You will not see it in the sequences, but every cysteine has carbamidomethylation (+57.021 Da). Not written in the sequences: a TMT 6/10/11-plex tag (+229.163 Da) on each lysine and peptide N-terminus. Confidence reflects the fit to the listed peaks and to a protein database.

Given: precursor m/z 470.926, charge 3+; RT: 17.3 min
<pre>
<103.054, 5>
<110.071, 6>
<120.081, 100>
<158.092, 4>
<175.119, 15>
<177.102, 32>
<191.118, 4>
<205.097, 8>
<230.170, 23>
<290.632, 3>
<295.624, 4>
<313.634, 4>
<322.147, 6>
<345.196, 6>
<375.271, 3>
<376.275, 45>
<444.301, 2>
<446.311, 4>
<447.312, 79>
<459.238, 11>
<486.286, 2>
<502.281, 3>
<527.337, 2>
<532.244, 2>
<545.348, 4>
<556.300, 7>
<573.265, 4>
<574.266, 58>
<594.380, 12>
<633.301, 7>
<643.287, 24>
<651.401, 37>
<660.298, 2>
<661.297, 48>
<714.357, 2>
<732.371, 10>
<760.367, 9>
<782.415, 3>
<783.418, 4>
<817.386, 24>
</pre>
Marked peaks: 376.275 is y1, 447.312 is y2, 594.380 is y3, 651.401 is y4, 345.196 is b1, 459.238 is b2, 574.266 is b3, 661.297 is b4, 760.367 is b5, 817.386 is b6, 643.287 is b4-H2O, 633.301 is a4, 732.371 is a5, 177.102 is GF-CO internal, 205.097 is GF internal, 120.081 is F immonium, 230.170 is tag ion
Peptide call: DNDSVGFAK - secure
Elemental formula: C56[13C]8H101N13[15N]2O20
Calculated mass: 1409.7556 Da
Share of listed intensity explained: 85%
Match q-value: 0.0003
Source protein: Cathepsin D (CTSD, Q05744)
Location: 388-396
Organism: Gallus gallus
Neutral mass: 1409.756 Da
Residues the ladder does not order: none

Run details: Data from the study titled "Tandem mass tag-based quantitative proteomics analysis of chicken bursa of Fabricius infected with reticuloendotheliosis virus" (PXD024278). Organism: Gallus gallus. Sample conditions: strain: specific-pathogen-free chicken; material: bursa of Fabricius; fraction: 5. Protein cleavage by trypsin. Spectra from Q Exactive Plus, fragmentation method HCD.